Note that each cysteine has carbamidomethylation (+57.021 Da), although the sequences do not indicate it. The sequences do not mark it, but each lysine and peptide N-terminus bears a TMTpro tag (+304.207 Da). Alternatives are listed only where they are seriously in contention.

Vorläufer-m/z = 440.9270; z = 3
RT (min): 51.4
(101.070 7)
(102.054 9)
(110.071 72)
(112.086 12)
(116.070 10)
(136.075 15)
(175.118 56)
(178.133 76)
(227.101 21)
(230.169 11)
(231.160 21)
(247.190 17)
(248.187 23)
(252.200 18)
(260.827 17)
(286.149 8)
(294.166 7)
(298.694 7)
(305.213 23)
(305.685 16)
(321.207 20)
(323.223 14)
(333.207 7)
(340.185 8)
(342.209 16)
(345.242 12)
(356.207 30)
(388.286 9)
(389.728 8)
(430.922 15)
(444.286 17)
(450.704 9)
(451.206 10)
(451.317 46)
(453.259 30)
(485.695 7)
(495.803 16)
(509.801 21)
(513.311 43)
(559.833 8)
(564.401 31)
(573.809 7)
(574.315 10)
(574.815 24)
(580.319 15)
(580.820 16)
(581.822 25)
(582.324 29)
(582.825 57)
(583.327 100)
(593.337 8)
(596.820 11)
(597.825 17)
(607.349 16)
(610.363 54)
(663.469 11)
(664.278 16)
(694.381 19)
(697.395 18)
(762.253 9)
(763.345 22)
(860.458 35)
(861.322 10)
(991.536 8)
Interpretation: RYSPPIQR, 0.99
Formula: C53[13C]7H98N16[15N]2O15
Calculated monoisotopic mass: 1319.7635 Da
Precursor mass error: -3.2 ppm
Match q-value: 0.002
Observed mass: 1319.759 Da
Fragment annotation:
- y1, 175.12
- y4, 513.31
- y5, 610.36
- y5^2, 305.69
- y6, 697.40
- y7, 860.46
- b1^2, 231.16
- b3^2, 356.21
- b5^2, 453.26
- b6^2, 509.80
- y2-NH3, 286.15
- y5-NH3, 593.34
- b2-NH3, 607.35
- b3-NH3, 694.38
- imm. Q, 101.07
- imm. R-NH3, 112.09
- imm. Y, 136.08
- cleaved tag, 305.21

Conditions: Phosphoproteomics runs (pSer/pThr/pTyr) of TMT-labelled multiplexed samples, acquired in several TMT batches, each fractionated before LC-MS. Conditions of this sample: fraction: 1. The digesting enzyme was trypsin. The fragments were produced by HCD.